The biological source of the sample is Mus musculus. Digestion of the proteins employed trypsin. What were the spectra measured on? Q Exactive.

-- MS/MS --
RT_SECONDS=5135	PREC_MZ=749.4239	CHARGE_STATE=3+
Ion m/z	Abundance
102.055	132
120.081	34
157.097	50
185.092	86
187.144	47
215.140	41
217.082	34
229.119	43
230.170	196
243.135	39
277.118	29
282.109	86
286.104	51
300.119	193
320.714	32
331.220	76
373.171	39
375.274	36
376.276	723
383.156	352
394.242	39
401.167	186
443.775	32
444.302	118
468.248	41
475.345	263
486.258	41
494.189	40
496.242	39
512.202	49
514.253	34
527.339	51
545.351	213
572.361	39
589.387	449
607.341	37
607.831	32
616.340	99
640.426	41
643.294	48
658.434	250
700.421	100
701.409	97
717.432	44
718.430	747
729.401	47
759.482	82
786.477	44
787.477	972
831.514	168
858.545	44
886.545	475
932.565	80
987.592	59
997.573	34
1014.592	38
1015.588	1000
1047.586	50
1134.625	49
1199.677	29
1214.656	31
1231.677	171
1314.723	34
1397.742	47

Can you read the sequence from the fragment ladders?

Precursor: m/z 749.4239; charge: 3+; neutral mass: 2245.250 Da.

Reading from the C-terminal end, the y series starts at water plus a proton (19.018):
y1 376.276: +357.258 = K(+229.16)
y2 475.345: +99.069 = V
y3 589.387: +114.042 = N
y4 718.430: +129.043 = E
y5 831.514: +113.084 = L/I
y6 932.565: +101.051 = T
y7 1047.586: +115.021 = D
y8 1134.625: +87.039 = S
y9 1231.677: +97.052 = P
From the final y ion to the full peptide (MH+): 1014.58 = an open gap

b ions: N-terminus first, starting mass one proton (1.007):
b1 331.220: +330.213 = T with the terminal +229.16
b2 444.302: +113.082 = L/I
b3 545.351: +101.049 = T
b4 658.434: +113.083 = L/I
b5 787.477: +129.043 = E
b6 886.545: +99.068 = V
b7 1015.588: +129.043 = E
b9 1199.677: +184.089 = a mass that would fit P + S

Match = (tmt)-TITLEVEPSDTIENVK(tmt), mass (calc.) = 2245.246 Da. The masses do not tell L from I, so that choice is not read from the ladders.

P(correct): 99%
Fragment annotation: 1015.588 b7, 787.477 b5, 718.430 y4, 376.276 y1, 886.545 b6, 589.387 y3, 475.345 y2, 658.434 b4, 545.351 b3, 230.170 whole tag, 300.119 internal-PSD, 401.167 internal-PSDT, 1231.677 y9, 831.514 y5, 102.055 imm. E, 444.302 b2, 700.421 y4-H2O, 616.340 y9^2, 701.409 y4-NH3, 282.109 internal-PSD-H2O, 185.092 internal-PS, 759.482 a5, 932.565 y6, 331.220 b1, 987.592 a7, 527.339 b3-H2O, 1047.586 y7, 157.097 internal-PS-CO, 1134.625 y8, 643.294 internal-PSDTIE, 1397.742 b11-H2O, 187.144 internal-IT-CO, 858.545 a6, 229.119 internal-EV, 640.426 b4-H2O, 215.140 internal-IT, 572.361 y3-NH3, 243.135 internal-LE, 607.341 y9-H2O^2, 217.082 internal-DT, 997.573 b7-H2O, 514.253 internal-PSDTI, 607.831 y9-NH3^2, 1214.656 y9-NH3, 1199.677 b9